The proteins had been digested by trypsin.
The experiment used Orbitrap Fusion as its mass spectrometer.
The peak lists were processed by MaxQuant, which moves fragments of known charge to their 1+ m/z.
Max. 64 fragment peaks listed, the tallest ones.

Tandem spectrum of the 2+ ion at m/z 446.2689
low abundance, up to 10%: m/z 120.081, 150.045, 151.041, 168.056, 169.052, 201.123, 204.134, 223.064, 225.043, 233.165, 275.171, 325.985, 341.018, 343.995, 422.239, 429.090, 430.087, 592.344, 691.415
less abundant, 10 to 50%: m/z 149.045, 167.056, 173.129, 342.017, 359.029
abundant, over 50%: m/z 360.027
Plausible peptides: {"SLVGLFAGK": "good, 90%"}
PTMs: none
Molecular formula: C42H70N10O11
Calculated monoisotopic mass: 890.5226 Da
Precursor mass error: +0.8 ppm
Bonds covered: 5 of 8
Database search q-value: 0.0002
Measured neutral mass: 890.523 Da
Peak annotations: imm. F at 120.08; a2 at 173.13; b2 at 201.12; y2 at 204.13; y3 at 275.17; y4 at 422.24; y6 at 592.34; y7 at 691.42